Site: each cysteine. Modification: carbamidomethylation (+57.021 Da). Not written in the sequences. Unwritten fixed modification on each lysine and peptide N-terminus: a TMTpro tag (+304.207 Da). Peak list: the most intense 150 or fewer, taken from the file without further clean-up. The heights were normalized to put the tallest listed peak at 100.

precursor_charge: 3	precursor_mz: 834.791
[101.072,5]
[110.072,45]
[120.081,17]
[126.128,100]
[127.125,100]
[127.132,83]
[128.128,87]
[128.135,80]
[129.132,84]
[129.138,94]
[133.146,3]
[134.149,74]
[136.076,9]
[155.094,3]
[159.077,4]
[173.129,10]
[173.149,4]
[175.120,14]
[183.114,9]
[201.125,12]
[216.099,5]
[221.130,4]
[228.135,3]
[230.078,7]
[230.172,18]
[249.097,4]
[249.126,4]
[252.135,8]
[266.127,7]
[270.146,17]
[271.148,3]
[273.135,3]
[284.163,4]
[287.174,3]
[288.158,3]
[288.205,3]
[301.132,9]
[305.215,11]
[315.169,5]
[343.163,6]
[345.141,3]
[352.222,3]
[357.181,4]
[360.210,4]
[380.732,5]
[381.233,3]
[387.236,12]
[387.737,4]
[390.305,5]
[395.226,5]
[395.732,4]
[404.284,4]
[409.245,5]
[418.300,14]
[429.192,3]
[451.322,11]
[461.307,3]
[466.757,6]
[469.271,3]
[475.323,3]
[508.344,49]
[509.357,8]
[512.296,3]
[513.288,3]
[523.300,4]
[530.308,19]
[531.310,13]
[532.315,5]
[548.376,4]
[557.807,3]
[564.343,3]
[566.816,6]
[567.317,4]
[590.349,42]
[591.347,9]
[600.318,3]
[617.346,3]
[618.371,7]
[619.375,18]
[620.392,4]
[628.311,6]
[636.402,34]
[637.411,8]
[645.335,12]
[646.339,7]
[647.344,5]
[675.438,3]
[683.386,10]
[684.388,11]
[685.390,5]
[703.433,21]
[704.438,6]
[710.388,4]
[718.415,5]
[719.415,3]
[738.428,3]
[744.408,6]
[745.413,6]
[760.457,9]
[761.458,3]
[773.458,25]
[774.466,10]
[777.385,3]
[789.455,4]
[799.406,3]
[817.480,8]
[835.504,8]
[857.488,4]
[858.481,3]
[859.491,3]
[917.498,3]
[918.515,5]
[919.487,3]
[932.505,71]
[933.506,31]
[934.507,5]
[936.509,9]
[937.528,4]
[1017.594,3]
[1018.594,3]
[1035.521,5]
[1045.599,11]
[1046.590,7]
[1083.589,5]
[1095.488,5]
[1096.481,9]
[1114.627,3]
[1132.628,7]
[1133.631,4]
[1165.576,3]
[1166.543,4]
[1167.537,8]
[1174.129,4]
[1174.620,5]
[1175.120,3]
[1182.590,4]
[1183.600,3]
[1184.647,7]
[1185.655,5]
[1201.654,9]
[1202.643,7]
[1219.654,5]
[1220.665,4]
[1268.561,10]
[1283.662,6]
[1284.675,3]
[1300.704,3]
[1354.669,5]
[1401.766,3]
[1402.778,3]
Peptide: LGDLGGDISSVTFYHQGK (confidence 0.99)
Elemental formula: C100[13C]14H178N24[15N]4O34
Backbone bonds with an ion: 16 of 17
From protein: Disintegrin and metalloproteinase domain-containing protein 11 (Adam11, Q9R1V4)
Organism: Mus musculus
Fragment ions:
- 101.07: imm Q
- 110.07: imm H
- 120.08: imm F
- 126.13: tag reporter
- 127.13: tag reporter
- 127.13: tag reporter
- 128.13: tag reporter
- 128.14: tag reporter
- 129.13: tag reporter
- 129.14: tag reporter
- 133.15: tag reporter
- 134.15: tag reporter
- 136.08: imm Y
- 173.13: int. IS-CO
- 183.11: int. IS-H2O
- 201.13: int. IS
- 221.13: int. TF-CO
- 228.14: int. LGG
- 230.08: int. GGD
- 249.13: int. TF
- 266.13: int. HQ
- 270.15: int. ISS-H2O
- 271.15: int. ISS-H2O M+1
- 273.14: int. YH-CO
- 288.16: int. ISS
- 301.13: int. YH
- 305.22: cleaved tag
- 343.16: int. GDLG
- 387.24: y4(2+)
- 387.74: y4(2+) M+1
- 390.31: a1
- 418.30: b1
- 429.19: int. YHQ
- 451.32: y1
- 475.32: b2
- 508.34: y2
- 590.35: b3
- 591.35: b3 M+1
- 619.38: y3-NH3
- 636.40: y3
- 637.41: y3 M+1
- 675.44: a4
- 703.43: b4
- 704.44: b4 M+1
- 760.46: b5
- 761.46: b5 M+1
- 773.46: y4
- 774.47: y4 M+1
- 817.48: b6
- 932.51: b7
- 933.51: b7 M+1
- 934.51: b7 M+2
- 1017.59: a8
- 1018.59: a8 M+1
- 1045.60: b8
- 1083.59: y6
- 1132.63: b9
- 1133.63: b9 M+1
- 1184.65: y7
- 1185.66: y7 M+1
- 1201.65: b10-H2O
- 1219.65: b10
- 1220.67: b10 M+1
- 1300.70: b11-H2O
- 1401.77: b12-H2O
- 1402.78: b12-H2O M+1

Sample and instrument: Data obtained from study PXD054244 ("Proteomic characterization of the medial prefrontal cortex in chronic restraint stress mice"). Sample from Mus musculus. Recorded for this sample: material: medial prefrontal cortex. The peptides result from digestion with trypsin. Run on Orbitrap Fusion Lumos.